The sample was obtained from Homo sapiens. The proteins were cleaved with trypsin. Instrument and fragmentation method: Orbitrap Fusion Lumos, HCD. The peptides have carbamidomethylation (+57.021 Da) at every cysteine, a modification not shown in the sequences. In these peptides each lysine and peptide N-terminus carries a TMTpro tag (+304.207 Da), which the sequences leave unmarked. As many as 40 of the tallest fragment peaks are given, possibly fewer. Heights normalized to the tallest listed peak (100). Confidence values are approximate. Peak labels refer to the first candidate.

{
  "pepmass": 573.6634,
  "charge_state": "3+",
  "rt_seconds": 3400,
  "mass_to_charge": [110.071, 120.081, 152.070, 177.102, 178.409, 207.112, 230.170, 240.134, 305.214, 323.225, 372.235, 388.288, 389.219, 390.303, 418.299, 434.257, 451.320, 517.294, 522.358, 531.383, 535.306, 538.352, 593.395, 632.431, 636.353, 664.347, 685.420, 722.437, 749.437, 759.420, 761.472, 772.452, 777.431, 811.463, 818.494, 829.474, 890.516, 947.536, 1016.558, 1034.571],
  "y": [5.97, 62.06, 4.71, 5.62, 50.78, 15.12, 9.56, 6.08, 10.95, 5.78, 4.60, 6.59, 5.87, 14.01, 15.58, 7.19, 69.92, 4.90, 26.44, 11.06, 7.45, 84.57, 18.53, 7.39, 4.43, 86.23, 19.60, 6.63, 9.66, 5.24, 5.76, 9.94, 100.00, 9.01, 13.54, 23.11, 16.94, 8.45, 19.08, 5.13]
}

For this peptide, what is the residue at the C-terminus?
K = lysine.

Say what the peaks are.
y1 +K at 451.320 | y2 +S at 538.352 | y3 +F at 685.420 | y4 +S at 772.452 | y5 +G at 829.474 | b1 +E at 434.257 | b2 +T at 535.306 | b3 +E at 664.347 | b4 +L at 777.431 | b5 +L at 890.516 | b6 +G at 947.536 | b7 +S at 1034.571 | y5-H2O at 811.463 | b2-H2O at 517.294 | b4-H2O at 759.420 | b7-H2O at 1016.558 | a3 at 636.353 | a4 at 749.437 | immonium F at 120.081 | whole tag at 305.214

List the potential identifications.
ETELLGSFSK 99%